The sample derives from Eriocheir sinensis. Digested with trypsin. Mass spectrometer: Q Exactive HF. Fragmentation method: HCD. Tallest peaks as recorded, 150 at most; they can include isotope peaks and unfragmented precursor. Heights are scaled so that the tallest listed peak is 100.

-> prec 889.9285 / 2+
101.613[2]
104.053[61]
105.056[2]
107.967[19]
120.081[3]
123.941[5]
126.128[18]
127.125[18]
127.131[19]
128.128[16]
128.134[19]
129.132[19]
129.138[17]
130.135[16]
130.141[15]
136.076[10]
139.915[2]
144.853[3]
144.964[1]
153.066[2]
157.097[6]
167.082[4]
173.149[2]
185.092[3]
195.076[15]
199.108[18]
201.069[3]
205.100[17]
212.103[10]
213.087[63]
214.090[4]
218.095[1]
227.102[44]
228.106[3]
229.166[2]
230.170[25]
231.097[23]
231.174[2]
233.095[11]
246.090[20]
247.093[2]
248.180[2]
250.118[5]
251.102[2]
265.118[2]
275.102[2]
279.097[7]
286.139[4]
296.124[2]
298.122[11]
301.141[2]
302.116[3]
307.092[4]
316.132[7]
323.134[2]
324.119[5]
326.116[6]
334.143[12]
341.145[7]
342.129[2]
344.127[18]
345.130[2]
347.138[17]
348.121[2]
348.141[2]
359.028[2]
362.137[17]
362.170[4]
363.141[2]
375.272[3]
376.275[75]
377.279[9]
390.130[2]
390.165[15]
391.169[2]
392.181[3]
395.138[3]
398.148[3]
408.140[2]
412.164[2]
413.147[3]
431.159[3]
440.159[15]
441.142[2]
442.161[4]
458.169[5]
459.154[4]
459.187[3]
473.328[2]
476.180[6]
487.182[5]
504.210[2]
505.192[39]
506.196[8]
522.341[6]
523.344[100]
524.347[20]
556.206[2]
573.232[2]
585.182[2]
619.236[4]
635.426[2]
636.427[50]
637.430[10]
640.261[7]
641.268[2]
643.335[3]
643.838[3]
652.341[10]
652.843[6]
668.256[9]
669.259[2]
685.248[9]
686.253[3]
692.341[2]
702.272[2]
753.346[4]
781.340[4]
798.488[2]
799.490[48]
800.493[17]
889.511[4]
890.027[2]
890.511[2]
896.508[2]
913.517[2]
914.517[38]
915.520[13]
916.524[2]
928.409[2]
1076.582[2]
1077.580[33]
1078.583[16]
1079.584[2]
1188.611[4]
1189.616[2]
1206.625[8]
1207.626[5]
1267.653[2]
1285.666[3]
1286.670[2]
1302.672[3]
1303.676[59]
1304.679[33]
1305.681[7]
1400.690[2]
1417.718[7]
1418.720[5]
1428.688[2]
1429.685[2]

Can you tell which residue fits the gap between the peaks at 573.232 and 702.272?
The observed gap, 129.040, agrees with the residue mass of glutamate (E), 129.043.

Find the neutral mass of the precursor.
1777.842 Da. Working: subtract the proton mass 1.00728 from the m/z, then multiply by 2.

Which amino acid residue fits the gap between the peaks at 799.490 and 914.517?
The separation is 115.027, consistent with aspartate (D) at residue mass 115.027.

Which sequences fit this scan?
[+42.0106]-STMNPEYDYLFK[+229.1629]
ID confidence: confident
Other possibilities: -

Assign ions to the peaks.
104.053 -> M immonium, 105.056 -> M immonium 13C, 120.081 -> F immonium, 126.128 -> reporter ion, 127.125 -> reporter ion, 127.131 -> reporter ion, 128.128 -> reporter ion, 128.134 -> reporter ion, 129.132 -> reporter ion, 129.138 -> reporter ion, 130.135 -> reporter ion, 130.141 -> reporter ion, 136.076 -> Y immonium, 199.108 -> internal PE-CO, 205.100 -> internal TM-CO, 212.103 -> internal NP, 213.087 -> b2-H2O, 214.090 -> b2-H2O 13C, 218.095 -> internal MN-CO, 227.102 -> internal PE, 228.106 -> internal PE 13C, 230.170 -> cleaved tag, 231.097 -> b2, 231.174 -> cleaved tag 13C, 233.095 -> internal TM, 246.090 -> internal MN, 247.093 -> internal MN 13C, 251.102 -> internal YD-CO, 279.097 -> internal YD, 323.134 -> internal NPE-H2O, 334.143 -> a3, 341.145 -> internal NPE, 344.127 -> b3-H2O, 345.130 -> b3-H2O 13C, 347.138 -> internal TMN, 348.141 -> internal TMN 13C, 362.137 -> b3, 363.141 -> b3 13C, 376.275 -> y1, 377.279 -> y1 13C, 390.130 -> internal EYD-H2O, 390.165 -> internal PEY, 391.169 -> internal PEY 13C, 392.181 -> internal DYL, 408.140 -> internal EYD, 442.161 -> internal YDY, 458.169 -> b4-H2O, 459.154 -> b4-NH3, 476.180 -> b4, 504.210 -> internal NPEY, 505.192 -> internal PEYD, 506.196 -> internal PEYD 13C, 523.344 -> y2, 524.347 -> y2 13C, 556.206 -> b5-NH3, 573.232 -> b5, 636.427 -> y3, 637.430 -> y3 13C, 643.335 -> y8-H2O(2+), 643.838 -> y8-H2O(2+) 13C, 652.341 -> y8(2+), 652.843 -> y8(2+) 13C, 668.256 -> internal PEYDY, 669.259 -> internal PEYDY 13C, 685.248 -> b6-NH3, 686.253 -> b6-NH3 13C, 702.272 -> b6, 781.340 -> internal PEYDYL, 799.490 -> y4, 800.493 -> y4 13C, 896.508 -> y5-H2O, 914.517 -> y5, 915.520 -> y5 13C, 916.524 -> y5 13C2, 1077.580 -> y6, 1078.583 -> y6 13C, 1079.584 -> y6 13C2, 1188.611 -> y7-H2O, 1189.616 -> y7-H2O 13C, 1206.625 -> y7, 1207.626 -> y7 13C, 1285.666 -> y8-H2O, 1286.670 -> y8-H2O 13C, 1303.676 -> y8, 1304.679 -> y8 13C, 1305.681 -> y8 13C2, 1400.690 -> y9-NH3, 1417.718 -> y9, 1418.720 -> y9 13C

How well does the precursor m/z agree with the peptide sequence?
The error is -0.6 ppm, given a calculated m/z of 889.9291.

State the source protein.
Rab-1 (L7RUN6), residues 2 to 13.

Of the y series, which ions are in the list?
y1, y2, y3, y4, y5, y6, y7, y8 and y9.